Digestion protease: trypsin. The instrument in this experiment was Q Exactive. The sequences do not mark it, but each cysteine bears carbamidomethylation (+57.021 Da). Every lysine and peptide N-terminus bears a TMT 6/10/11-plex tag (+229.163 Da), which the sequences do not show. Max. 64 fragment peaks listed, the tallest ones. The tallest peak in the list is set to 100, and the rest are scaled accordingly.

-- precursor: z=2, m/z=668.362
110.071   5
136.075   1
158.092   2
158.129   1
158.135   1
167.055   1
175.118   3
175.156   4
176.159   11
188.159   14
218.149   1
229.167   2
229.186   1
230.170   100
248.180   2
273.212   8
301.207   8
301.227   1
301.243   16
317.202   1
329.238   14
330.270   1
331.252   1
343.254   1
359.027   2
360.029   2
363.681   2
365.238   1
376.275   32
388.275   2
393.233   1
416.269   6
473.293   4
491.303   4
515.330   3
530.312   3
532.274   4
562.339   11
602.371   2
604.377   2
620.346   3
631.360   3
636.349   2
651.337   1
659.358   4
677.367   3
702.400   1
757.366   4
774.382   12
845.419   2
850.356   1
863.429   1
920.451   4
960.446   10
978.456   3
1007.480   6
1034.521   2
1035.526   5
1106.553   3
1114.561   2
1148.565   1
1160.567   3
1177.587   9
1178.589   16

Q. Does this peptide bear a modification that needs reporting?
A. No, none to report.

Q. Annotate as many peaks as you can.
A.
m/z 376.275: y1 +K
m/z 491.303: y2 +D
m/z 562.339: y3 +A
m/z 677.367: y4 +D
m/z 863.429: y6 +GE
m/z 920.451: y7 +G
m/z 1007.480: y8 +S
m/z 329.238: b1 +V
m/z 416.269: b2 +S
m/z 473.293: b3 +G
m/z 530.312: b4 +G
m/z 659.358: b5 +E
m/z 774.382: b6 +D
m/z 845.419: b7 +A
m/z 960.446: b8 +D
m/z 301.243: a1
m/z 388.275: a2
m/z 631.360: a5
m/z 230.170: tag ion

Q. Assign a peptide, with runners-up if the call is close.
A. VSGGEDADK
Probability correct: 99%
Not ruled out: -